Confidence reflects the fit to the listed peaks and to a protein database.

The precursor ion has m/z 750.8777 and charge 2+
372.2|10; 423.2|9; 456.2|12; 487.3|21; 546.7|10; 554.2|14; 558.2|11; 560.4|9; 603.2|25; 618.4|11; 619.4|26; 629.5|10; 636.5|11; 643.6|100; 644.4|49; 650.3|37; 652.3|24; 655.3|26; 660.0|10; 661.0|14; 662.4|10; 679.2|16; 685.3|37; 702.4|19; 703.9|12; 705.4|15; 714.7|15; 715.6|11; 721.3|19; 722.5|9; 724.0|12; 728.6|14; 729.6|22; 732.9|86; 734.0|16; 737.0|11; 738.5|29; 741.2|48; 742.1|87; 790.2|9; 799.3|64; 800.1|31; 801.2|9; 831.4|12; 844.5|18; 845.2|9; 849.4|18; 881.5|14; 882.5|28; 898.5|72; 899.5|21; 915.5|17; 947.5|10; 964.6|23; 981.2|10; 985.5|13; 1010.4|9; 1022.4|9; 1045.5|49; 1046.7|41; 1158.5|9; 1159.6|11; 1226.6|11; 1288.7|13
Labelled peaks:
ion	m/z
y3 +FTR	423.2
y5 +DN	652.3
y6 +F	799.3
y7 +V	898.5
y8 +F	1045.5
y9 +L	1158.5
y10^2 +E	644.4
b4	456.2
b5 +F	603.2
b6 +V	702.4
b7 +F	849.4
b8 +D	964.6
b6-17	685.3
b7-18	831.4
b8-17	947.5
p-18^2	742.1
y7 M+1	899.5
y8 M+1	1046.7
Leading candidate: VNELFVFDNFTR [almost certain]
Modified residues: none; Molecular formula: C70H101N17O20; Theoretical neutral mass: 1499.7409 Da; Matched intensity: 40%; Cleavages seen: 8 of 11; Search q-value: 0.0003; From protein: Tr-type G domain-containing protein (KP509_34G006900, A0A8T2QJL0); Location: 339-350; Taxon: Ceratopteris richardii; Neutral mass: 1499.741 Da; Order not shown by the fragments: V1-N2, F10-R12

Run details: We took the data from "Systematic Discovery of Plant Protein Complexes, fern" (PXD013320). In terms of species, the sample is from Ceratopteris richardii. Digestion was done with trypsin. The peptides were measured on Orbitrap Fusion. Fragment tolerance: 0.5 m/z.